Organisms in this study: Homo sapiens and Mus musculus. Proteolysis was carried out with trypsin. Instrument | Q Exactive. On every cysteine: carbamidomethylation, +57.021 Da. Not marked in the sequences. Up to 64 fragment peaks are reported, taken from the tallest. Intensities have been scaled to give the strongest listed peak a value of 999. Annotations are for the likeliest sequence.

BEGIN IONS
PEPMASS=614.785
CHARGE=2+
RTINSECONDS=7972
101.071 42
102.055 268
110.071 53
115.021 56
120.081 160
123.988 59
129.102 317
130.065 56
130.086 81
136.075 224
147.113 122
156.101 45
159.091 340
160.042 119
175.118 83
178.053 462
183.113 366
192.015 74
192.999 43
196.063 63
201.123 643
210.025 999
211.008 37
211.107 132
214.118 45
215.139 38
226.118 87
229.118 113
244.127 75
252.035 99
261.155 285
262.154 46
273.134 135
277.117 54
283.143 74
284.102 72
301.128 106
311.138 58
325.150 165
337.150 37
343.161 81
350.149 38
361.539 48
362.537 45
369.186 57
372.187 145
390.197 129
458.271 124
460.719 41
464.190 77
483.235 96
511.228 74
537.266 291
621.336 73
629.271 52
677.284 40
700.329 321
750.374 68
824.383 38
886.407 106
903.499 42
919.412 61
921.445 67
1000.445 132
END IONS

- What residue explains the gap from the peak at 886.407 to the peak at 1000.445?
  The step is 114.038; asparagine (N) has residue mass 114.043 and matches it.

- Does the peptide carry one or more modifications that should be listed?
  Negative.

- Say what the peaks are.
  m/z 102.06: a1
m/z 120.08: imm. F
m/z 129.10: y1-H2O
m/z 130.09: y1-NH3
m/z 136.08: imm. Y
m/z 147.11: y1
m/z 159.09: imm. W
m/z 201.12: a2
m/z 211.11: b2-H2O
m/z 214.12: internal-VN
m/z 229.12: b2
m/z 244.13: y2-NH3
m/z 261.16: y2
m/z 273.13: internal-NW-CO
m/z 277.12: internal-FE
m/z 283.14: internal-YF-CO
m/z 301.13: internal-NW
m/z 311.14: internal-YF
m/z 325.15: b3-H2O
m/z 343.16: b3
m/z 350.15: internal-WY
m/z 372.19: y3-H2O
m/z 390.20: y3
m/z 464.19: internal-NWY
m/z 511.23: b4-H2O
m/z 537.27: y4
m/z 700.33: y5
m/z 886.41: y6
m/z 1000.45: y7

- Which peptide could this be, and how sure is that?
  EVNWYFENK
Estimated confidence: very high
Alternative assignments: nothing close

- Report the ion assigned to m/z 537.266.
  m/z 537.266, ion y4, the last 4 residues (FENK), charge 1+.